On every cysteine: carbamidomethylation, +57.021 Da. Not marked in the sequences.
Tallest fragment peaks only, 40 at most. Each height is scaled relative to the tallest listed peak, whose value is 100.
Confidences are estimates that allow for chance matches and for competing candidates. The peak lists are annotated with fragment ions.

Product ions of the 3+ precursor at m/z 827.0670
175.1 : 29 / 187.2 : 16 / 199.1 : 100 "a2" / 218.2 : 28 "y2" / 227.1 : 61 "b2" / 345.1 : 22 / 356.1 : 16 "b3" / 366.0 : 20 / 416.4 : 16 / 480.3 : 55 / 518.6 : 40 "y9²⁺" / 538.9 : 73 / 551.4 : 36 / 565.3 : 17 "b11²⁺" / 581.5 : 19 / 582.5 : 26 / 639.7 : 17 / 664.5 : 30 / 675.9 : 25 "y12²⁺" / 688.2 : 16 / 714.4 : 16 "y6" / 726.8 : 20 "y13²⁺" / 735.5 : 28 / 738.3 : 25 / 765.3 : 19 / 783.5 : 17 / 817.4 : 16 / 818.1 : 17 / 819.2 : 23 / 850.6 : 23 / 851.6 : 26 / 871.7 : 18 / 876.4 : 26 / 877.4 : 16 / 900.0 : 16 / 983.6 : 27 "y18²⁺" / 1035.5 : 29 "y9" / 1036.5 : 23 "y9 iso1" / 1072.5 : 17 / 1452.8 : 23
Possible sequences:
- LIESAVNGMLTSLDPHSSYMDAK (prob. 90%)
PTMs: none
Formula: C106H171N27O37S2
Cleavages seen: 8 of 22
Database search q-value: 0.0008
Species: Methylorubrum extorquens
Precursor neutral mass: 2478.179 Da

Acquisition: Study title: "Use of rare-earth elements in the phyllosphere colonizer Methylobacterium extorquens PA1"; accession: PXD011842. The sample originates from Methylorubrum extorquens PA1. Digest: trypsin. Instrument: Orbitrap Fusion (fragmentation by HCD). Fragments were measured at unit resolution, so match them within 0.5 m/z.